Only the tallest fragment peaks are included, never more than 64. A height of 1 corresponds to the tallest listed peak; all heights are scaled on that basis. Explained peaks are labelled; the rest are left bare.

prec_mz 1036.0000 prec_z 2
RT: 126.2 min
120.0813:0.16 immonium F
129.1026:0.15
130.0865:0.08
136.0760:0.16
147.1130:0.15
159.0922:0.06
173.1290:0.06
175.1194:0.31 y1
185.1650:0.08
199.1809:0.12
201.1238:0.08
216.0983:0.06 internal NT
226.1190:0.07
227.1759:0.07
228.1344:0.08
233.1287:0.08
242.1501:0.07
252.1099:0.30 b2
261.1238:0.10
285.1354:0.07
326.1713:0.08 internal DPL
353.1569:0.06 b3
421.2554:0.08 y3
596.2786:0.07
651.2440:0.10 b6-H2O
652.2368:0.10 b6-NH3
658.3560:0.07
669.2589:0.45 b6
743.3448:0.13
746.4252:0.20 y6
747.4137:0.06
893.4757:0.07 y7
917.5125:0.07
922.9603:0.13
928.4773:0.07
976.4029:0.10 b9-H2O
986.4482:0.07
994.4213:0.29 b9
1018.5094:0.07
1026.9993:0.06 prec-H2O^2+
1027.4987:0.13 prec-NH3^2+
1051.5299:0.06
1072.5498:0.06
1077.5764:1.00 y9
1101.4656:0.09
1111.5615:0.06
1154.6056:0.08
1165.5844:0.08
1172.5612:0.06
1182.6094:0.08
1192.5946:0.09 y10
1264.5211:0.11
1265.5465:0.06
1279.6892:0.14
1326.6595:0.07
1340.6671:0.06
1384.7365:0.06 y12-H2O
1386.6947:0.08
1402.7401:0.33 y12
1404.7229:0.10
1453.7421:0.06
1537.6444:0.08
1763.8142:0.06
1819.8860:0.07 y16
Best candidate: HNTNSDPLDPSFPVEFVR [firm]
Mods: none; Formula: C92H135N25O30; Protein match: Protein O-mannosyl-transferase 2 (POMT2, Q9UKY4); Position in protein: 390-407; Organism: Homo sapiens; Precursor neutral mass: 2069.985 Da

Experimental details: The sample was sourced from Homo sapiens. Sample conditions: run type: fraction series; strain: HEK293; material: cells; dose: 250 µg peptide; fraction: 03. Proteolysis: trypsin. Fragmentation method: HCD.